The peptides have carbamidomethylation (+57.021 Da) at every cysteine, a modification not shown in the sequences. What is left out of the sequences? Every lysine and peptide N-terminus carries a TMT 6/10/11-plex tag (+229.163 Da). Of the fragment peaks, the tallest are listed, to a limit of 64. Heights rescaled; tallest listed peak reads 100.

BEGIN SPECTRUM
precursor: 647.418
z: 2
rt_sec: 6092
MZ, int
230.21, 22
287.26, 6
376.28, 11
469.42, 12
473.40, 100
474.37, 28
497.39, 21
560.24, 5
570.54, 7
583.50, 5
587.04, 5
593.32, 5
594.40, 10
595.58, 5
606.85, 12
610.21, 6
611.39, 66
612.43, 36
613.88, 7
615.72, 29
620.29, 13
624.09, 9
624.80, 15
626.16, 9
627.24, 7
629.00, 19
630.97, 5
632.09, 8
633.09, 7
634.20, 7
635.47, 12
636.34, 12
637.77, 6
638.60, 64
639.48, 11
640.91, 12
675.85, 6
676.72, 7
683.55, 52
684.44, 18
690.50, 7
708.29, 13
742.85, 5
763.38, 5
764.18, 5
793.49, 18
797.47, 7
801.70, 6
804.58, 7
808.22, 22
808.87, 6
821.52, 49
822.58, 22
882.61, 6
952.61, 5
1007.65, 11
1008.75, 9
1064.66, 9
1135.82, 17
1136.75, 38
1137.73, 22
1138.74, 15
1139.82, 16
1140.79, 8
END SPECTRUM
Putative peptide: GPLNPLPK, 99%
Modifications: only the fixed ones | Formula: C55[13C]8H106N12[15N]2O14 | Monoisotopic mass: 1292.8222 Da | Bond coverage: 5 of 7 | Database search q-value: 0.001 | Measured neutral mass: 1292.821 Da
Assigned peaks: 473.40 (y2), 611.39 (b4), 638.60 (precursor-H2O++), 683.55 (y4), 821.52 (b6), 474.37 (y2 isotope), 822.58 (b6 isotope), 497.39 (b3), 684.44 (y4 isotope), 469.42 (a3), 376.28 (y1), 1007.65 (y7), 594.40 (b4-NH3), 1008.75 (y7 isotope), 804.58 (b6-NH3), 797.47 (y5), 690.50 (b5-H2O), 287.26 (b1), 583.50 (a4), 593.32 (b4-H2O), 595.58 (b4-NH3 isotope)

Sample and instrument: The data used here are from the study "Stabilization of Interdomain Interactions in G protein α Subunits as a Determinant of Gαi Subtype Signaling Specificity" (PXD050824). Organism(s): Homo sapiens. On-bead tryptic digestion of proximity-labeled proteins, TMT 11-plex labeling, high-pH reversed-phase fractionation into eight fractions; nanoLC C18 50 cm, Orbitrap Fusion with multinotch SPS-MS3 quantitation. Proteolysis: trypsin. The instrument was Orbitrap Fusion, and the fragmentation method was CID. The fragment scans are low resolution (about ±0.5 m/z).